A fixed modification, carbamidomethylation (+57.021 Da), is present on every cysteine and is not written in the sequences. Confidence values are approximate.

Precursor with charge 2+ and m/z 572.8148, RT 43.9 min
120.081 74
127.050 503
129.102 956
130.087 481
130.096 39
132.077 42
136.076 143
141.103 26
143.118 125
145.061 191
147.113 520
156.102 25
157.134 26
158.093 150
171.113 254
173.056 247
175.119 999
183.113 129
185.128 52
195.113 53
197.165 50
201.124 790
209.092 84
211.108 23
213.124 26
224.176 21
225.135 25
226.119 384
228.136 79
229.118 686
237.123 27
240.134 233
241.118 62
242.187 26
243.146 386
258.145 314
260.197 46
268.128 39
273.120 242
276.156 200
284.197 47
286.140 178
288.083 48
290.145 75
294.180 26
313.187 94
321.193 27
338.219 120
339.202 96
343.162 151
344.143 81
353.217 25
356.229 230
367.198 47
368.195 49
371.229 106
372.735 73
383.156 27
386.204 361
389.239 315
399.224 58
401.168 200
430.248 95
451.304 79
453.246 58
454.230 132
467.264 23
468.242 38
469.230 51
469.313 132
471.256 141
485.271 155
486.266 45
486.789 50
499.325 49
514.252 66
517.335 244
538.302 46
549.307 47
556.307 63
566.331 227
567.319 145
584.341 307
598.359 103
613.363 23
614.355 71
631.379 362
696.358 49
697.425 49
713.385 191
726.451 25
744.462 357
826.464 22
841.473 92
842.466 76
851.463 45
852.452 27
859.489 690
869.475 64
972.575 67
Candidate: GDIDLNKLEK
Estimated confidence: 0.99
Alternative assignments: n/a
Calculated monoisotopic mass: 1143.6136 Da
Precursor mass error: +1.3 ppm
Cleavages seen: 8 of 9
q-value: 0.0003
Protein match: Tyrosine phenol-lyase (tpl, Q73NN4)
Location: 159-168
Protein's organism: Treponema denticola
Precursor neutral mass: 1143.615 Da
Residues whose order the peaks leave open: G1-D2
Ions assigned: y1-H2O (129.10) | y1-NH3 (130.09) | a2 (145.06) | y1 (147.11) | b2 (173.06) | a3 (258.15) | b3-H2O (268.13) | y2 (276.16) | b3 (286.14) | int. DLN (343.16) | int. LNK (356.23) | y3-H2O (371.23) | y6^2 (372.74) | b4-H2O (383.16) | y3 (389.24) | b4 (401.17) | y7^2 (430.25) | int. LNKL (469.31) | int. DLNK (471.26) | int. NKLE (485.27) | y8^2 (486.79) | y4-H2O (499.33) | b5 (514.25) | y4 (517.34) | y5-H2O (613.36) | y5-NH3 (614.36) | y5 (631.38) | y6-H2O (726.45) | y6 (744.46) | y7-H2O (841.47) | y7-NH3 (842.47) | b8-H2O (851.46) | b8-NH3 (852.45) | y7 (859.49) | b8 (869.48) | y8 (972.58)

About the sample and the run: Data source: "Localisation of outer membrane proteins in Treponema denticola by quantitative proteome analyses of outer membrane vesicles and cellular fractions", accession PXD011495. The specimen is from Treponema denticola ATCC 35405. Conditions of this sample: strain: ATCC 35405. The protein sample was treated with trypsin for digestion. Spectra were recorded on Q Exactive using HCD fragmentation.